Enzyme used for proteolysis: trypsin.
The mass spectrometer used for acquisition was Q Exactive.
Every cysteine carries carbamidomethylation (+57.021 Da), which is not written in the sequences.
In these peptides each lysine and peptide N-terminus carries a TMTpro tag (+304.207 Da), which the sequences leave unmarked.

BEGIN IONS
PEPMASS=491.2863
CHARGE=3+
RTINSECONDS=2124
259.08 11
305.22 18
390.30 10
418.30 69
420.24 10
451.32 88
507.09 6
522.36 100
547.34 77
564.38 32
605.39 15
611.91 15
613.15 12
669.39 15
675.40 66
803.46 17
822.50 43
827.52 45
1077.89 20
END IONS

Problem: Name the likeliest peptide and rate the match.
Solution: LEQQM(+15.99)AK, 0.99

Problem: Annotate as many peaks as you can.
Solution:
m/z 305.22: whole tag
m/z 390.30: a1
m/z 418.30: b1
m/z 451.32: y1
m/z 522.36: y2
m/z 547.34: b2
m/z 605.39: y3-CH4SO
m/z 669.39: y3
m/z 675.40: b3
m/z 803.46: b4

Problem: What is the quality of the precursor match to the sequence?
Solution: m/z (calc) = 491.2860; error = +0.6 ppm.

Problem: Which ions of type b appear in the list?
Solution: b1, b2, b3 and b4.

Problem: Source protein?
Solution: Coronin-1C (CORO1C, Q9ULV4), residues 465 to 471.